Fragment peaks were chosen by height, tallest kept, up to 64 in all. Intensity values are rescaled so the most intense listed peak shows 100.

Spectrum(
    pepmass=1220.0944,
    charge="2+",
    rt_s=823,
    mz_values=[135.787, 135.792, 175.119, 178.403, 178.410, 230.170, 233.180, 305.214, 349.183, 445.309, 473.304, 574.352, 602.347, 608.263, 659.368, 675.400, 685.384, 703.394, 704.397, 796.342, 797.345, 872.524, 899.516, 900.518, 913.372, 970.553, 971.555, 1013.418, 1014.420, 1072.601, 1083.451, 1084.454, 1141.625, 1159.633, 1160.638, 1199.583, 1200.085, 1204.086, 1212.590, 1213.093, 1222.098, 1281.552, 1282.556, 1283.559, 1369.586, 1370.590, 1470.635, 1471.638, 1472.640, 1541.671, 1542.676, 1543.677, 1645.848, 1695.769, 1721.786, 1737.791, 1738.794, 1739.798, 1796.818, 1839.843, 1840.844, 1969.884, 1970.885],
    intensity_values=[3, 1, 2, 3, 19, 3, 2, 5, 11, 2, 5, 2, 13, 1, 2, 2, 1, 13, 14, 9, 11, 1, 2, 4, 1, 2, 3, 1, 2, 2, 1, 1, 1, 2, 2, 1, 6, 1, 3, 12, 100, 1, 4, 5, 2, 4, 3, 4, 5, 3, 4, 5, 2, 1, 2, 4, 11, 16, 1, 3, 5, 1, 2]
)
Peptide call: (tmtpro)-PAETPVATSPTATDSTSGDSSR
Estimated probability: 99%
Mods: a TMTpro tag on the N-terminus; Formula: C93[13C]7H164N26[15N]2O42; Monoisotopic mass: 2438.1733 Da; Precursor mass error: +0.4 ppm; Intensity explained: 21%; Bond coverage: 11 of 21; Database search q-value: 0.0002; Species: Homo sapiens; Observed mass: 2438.174 Da; Order taken from the database: P1-A2, P5-V6, T8-S9, P10-T11, A12-D14, S15-T16, S17-D19
Explained peaks: 175.119 (y1), 305.214 (tag ion), 349.183 (y3), 445.309 (a2), 473.304 (b2), 574.352 (a3), 602.347 (b3), 608.263 (y6), 675.400 (a4), 685.384 (b4-H2O), 703.394 (b4), 796.342 (y8), 899.516 (b6), 970.553 (b7), 1083.451 (y11), 1084.454 (y11 isotope), 1281.552 (y13)

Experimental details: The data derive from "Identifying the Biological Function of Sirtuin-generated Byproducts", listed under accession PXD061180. The sample analysed here came from Homo sapiens. Recorded for this sample: strain: HCT116; material: cell lysate; extract: soluble fraction after 48-58 °C heat gradient; multiplexed treatments: water control, O-acetyl-ADP-ribose, ADP-ribose, nicotinamide, NAD, AMP (1 mM each). Enzyme: trypsin. Data were collected with HCD fragmentation on Orbitrap Fusion Lumos.